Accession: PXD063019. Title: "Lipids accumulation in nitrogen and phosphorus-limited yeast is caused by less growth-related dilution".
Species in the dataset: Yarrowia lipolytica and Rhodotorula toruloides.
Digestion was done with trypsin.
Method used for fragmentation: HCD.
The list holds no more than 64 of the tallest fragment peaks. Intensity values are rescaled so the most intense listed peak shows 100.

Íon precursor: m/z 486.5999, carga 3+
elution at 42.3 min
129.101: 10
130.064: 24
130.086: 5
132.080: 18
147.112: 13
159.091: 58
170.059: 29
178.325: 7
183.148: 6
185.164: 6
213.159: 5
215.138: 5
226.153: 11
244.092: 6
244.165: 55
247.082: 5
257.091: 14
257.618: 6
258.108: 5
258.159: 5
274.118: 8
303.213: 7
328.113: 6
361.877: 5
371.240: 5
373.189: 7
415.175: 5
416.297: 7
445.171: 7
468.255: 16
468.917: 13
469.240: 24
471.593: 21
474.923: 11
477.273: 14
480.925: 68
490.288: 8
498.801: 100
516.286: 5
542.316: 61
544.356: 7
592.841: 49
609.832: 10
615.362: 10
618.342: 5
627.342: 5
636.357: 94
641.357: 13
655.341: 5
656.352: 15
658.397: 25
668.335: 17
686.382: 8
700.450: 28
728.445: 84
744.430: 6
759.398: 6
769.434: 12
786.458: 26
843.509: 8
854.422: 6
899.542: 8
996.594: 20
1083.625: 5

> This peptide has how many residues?
12 amino acid residues.

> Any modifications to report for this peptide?
Nope.

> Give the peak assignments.
y1-H2O at 129.10, y1-NH3 at 130.09, y1 at 147.11, immonium W at 159.09, b2 at 274.12, y2 at 303.21, y9+++ at 361.88, y3 at 416.30, prec-NH3+++ at 480.93, y8-NH3++ at 490.29, y8++ at 498.80, y9++ at 542.32, y4 at 544.36, y10++ at 592.84, y11++ at 636.36, y5 at 658.40, y6-NH3 at 769.43, y6 at 786.46, y7 at 899.54, y8 at 996.59, y9 at 1083.63

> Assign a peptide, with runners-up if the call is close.
WSTSPLQNQLRK (confident, 99%)